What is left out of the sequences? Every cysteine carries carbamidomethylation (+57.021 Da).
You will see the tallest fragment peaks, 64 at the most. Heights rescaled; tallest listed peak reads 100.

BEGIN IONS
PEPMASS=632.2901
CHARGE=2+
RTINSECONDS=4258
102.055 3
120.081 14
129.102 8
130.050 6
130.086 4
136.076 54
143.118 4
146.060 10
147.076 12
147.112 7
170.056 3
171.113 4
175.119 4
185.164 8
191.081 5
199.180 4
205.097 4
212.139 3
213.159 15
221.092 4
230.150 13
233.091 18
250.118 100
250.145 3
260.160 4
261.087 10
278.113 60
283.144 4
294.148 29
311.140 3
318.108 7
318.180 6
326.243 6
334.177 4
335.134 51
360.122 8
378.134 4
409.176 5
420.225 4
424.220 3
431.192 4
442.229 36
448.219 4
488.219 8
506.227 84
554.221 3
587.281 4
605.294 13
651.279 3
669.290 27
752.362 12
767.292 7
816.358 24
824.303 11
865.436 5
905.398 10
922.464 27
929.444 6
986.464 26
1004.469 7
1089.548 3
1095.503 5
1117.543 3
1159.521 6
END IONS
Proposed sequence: NYGLFYPDM(+15.99)K (99%)
Mods: oxidation on M9
Molecular formula: C59H82N12O17S
Monoisotopic mass: 1262.5642 Da
Share of listed intensity explained: 80%
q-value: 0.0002
Precursor neutral mass: 1262.566 Da
Order taken from the database: N1-Y2
Fragment matches: 147.112 is y1, 294.148 is y2, 409.176 is y3, 506.227 is y4, 669.290 is y5, 816.358 is y6, 929.444 is y7, 986.464 is y8, 278.113 is b2, 335.134 is b3, 448.219 is b4, 129.102 is y1-H2O, 130.086 is y1-NH3, 230.150 is y2-CH4SO, 442.229 is y4-CH4SO, 488.219 is y4-H2O, 605.294 is y5-CH4SO, 651.279 is y5-H2O, 752.362 is y6-CH4SO, 922.464 is y8-CH4SO, 261.087 is b2-NH3, 318.108 is b3-NH3, 431.192 is b4-NH3, 250.118 is a2, 420.225 is a4, 143.118 is int GL-CO, 171.113 is int GL, 221.092 is int YG, 283.144 is int FY-CO, 311.140 is int FY, 318.180 is int GLF, 334.177 is int YGL, 360.122 is int PDM(+15.99), 424.220 is int LFY, 120.081 is imm F, 136.076 is imm Y

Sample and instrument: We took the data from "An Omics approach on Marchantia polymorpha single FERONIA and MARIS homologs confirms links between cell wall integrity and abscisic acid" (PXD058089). Source species: Marchantia polymorpha. Proteins were proteolysed with trypsin. Instrument and fragmentation method: Q Exactive Plus, HCD.